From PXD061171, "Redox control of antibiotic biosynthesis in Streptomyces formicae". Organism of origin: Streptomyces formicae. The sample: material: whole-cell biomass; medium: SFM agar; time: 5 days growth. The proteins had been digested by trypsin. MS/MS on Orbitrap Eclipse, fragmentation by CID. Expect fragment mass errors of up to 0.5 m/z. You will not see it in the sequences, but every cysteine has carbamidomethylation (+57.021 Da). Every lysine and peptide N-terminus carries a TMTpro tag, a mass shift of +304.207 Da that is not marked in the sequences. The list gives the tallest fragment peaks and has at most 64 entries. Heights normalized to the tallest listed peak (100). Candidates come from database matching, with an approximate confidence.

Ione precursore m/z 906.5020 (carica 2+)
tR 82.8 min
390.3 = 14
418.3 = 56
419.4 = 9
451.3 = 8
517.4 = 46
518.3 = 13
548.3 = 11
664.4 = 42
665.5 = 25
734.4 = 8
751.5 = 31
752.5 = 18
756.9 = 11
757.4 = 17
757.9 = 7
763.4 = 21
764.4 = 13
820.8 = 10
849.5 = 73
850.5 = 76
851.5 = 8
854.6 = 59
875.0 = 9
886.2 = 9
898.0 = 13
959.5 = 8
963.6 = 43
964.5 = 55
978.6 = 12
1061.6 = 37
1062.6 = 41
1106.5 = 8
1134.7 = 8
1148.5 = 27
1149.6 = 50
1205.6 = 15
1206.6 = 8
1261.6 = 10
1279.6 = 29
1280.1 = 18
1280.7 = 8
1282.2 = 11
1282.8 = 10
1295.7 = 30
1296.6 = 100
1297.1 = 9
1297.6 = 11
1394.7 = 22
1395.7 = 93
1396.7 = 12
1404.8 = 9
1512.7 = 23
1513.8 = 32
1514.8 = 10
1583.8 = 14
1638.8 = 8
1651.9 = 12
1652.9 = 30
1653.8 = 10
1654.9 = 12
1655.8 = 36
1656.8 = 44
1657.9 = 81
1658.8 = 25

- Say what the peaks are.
  849.5 y8, 964.5 y9, 1061.6 y10, 1148.5 y11, 1295.7 y12, 1394.7 y13, 418.3 b1, 517.4 b2, 751.5 b4, 963.6 b6, 1261.6 b9, 390.3 a1, 664.4 y6 or b3, 419.4 b1 isotope, 518.3 b2 isotope, 752.5 b4 isotope

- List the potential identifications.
  LVFSPDGQLAAAYR
Est. probability: 99%
Not ruled out: none

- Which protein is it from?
  N-formylglutamate deformylase (KY5_4140, A0A291QC61), residues 100 to 113.

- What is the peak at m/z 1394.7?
  The peak at m/z 1394.7 is assigned to y13, which represents the last 13 residues (VFSPDGQLAAAYR), charge 1+.

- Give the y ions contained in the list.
  y8, y9, y10, y11, y12 and y13.

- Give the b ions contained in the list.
  b1, b2, b4, b6 and b9.